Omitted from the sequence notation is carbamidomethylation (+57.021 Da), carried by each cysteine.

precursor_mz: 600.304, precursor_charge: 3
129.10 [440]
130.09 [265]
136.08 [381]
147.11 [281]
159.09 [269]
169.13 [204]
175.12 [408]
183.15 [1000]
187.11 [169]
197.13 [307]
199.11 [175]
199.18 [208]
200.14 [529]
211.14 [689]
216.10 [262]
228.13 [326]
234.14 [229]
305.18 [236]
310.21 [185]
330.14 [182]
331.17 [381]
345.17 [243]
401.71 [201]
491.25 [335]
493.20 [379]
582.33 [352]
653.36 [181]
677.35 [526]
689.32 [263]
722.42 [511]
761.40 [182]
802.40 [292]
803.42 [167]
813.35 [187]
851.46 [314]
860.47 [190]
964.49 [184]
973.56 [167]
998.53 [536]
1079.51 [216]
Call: [Delta:H(2)C(2)]-LAWVSHDSTVSVADASK 0.85
Mods: an acetaldehyde adduct on the N-terminus
Monoisotopic mass: 1797.8897 Da
Intensity explained: 37%
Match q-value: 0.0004
From protein: Actin-related protein 2/3 complex subunit 1A (Arpc1a, Q9R0Q6)
Protein positions: 219-235
Species: Mus musculus
Peak identities: y1+ = 147.11, y2+ = 234.14, y3+ = 305.18, y5+ = 491.25, y7+ = 677.35, y10+ = 964.49, y11+ = 1079.51, b2+ = 211.14, y1-H2O+ = 129.10, y1-NH3+ = 130.09, a2+ = 183.15, imm W = 159.09

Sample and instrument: organism=Mus musculus. Protein cleavage by trypsin. The data come from Q Exactive Plus.